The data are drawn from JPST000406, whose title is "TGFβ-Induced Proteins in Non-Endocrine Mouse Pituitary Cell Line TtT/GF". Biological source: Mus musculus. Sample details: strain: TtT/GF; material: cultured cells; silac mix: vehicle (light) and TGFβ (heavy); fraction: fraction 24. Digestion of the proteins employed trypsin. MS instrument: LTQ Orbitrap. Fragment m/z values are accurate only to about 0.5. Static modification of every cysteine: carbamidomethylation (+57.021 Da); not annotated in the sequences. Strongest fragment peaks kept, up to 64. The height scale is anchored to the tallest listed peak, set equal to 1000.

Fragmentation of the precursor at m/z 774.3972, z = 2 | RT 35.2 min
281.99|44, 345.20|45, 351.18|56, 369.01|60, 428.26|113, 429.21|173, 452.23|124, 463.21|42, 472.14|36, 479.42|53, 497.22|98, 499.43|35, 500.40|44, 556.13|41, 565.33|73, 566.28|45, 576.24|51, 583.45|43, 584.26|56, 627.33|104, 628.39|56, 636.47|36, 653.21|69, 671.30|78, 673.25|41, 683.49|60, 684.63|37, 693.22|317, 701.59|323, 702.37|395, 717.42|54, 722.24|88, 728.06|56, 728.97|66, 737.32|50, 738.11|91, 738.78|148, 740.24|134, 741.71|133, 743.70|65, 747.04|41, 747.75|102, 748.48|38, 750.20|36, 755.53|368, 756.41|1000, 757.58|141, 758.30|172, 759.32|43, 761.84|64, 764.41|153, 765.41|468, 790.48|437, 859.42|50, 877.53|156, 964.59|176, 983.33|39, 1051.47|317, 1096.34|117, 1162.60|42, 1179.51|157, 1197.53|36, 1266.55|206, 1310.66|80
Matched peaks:
y4: 452.23
y5 +L: 565.33
y6 +A: 636.47
y7 +G: 693.22
y8 +P: 790.48
y9 +S: 877.53
y10 +S: 964.59
y11 +S: 1051.47
y13 +SQ: 1266.55
y14^2 +H: 702.37
b3 +GSH: 281.99
b4 +S: 369.01
b5 +Q: 497.22
b6 +S: 584.26
b7 +S: 671.30
b8 +S: 758.30
b9^2 +P: 428.26
b11 +GA: 983.33
b12 +L: 1096.34
b13 +T: 1197.53
b14 +L: 1310.66
y9-18: 859.42
y12-17: 1162.60
b7-18: 653.21
b8-18: 740.24
a6: 556.13
y12 or b13-18: 1179.51
precursor-18^2: 765.41
b8 iso1: 759.32
Possible sequences:
1. GSHSQSSSPGALTLGR[+6.0201] (99%)
Modifications: a heavy SILAC label on R16
Calculated monoisotopic mass: 1546.7795 Da
Bond coverage: 13 of 15